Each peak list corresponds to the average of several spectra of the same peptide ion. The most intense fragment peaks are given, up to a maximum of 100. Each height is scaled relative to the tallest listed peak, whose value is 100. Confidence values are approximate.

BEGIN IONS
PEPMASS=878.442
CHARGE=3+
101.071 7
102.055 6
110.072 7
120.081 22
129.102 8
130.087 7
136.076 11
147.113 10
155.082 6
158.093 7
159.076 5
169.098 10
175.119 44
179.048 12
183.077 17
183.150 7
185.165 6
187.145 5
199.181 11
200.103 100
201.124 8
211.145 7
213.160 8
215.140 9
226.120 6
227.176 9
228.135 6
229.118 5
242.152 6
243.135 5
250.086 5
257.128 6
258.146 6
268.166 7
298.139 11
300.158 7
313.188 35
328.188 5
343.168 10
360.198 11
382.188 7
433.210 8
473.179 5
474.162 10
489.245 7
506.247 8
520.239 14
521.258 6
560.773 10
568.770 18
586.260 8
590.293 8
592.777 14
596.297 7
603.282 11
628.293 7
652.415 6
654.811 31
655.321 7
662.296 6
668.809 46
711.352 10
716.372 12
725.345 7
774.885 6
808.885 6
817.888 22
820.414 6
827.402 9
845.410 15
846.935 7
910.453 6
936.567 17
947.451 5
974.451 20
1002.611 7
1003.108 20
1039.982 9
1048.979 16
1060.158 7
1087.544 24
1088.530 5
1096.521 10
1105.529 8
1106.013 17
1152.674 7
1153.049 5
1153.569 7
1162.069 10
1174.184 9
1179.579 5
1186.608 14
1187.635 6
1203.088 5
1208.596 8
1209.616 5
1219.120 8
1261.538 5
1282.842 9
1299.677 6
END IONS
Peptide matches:
* [+45.9877]-AQILLGEFESAEIVLEELNENAR | highly likely, 90%
Molecular formula: C114H185N29O40S | Theoretical neutral mass: 2632.3054 Da | Share of listed intensity explained: 22% | Order taken from the database: A1-E12, N21-A22
Fragment assignments: 175.119: y(1); 1087.544: y(9); 120.081: F immonium; 974.451: y(8); 845.410: y(7); 1186.608: y(10); 716.372: y(6); 360.198: y(3); 603.282: y(5); 343.168: y(3)-NH3; 827.402: y(7)-H2O; 586.260: y(5)-NH3; 158.093: y(1)-NH3; 489.245: y(4); 300.158: LGE internal; 101.071: Q immonium; 1299.677: y(11); 102.055: E immonium; 1088.530: y(9) M+1

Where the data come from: Organism: Escherichia coli. Tandem mass spectra were obtained by HCD.